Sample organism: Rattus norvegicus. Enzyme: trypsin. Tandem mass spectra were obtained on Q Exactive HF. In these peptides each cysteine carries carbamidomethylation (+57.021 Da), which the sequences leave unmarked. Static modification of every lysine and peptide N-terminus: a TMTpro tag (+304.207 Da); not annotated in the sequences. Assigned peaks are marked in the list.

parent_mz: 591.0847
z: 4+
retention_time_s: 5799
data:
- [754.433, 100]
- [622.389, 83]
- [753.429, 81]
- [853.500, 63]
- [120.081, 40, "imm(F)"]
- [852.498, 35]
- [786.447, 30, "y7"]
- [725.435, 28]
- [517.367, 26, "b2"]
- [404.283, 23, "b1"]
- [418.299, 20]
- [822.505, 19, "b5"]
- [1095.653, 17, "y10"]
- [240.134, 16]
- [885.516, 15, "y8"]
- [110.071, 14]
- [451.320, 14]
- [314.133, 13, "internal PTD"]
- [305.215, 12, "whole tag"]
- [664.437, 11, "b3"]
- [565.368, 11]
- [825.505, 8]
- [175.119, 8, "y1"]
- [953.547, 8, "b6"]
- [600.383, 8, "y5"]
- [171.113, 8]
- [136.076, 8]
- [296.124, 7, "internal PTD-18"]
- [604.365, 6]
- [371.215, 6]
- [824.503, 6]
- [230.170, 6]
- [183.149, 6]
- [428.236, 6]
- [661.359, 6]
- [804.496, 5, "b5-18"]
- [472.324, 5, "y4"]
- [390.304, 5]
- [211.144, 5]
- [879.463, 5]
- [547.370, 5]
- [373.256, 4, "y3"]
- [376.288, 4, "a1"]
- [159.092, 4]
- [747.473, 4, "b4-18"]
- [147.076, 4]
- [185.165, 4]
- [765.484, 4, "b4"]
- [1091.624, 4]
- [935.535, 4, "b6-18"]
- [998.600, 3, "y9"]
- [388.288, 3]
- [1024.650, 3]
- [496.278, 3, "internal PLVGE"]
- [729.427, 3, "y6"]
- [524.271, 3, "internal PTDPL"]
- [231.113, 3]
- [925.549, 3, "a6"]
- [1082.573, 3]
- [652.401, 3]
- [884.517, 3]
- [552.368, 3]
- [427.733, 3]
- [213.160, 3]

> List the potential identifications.
VIFTGMPTDPLVGEQVVVR (confidence 0.99)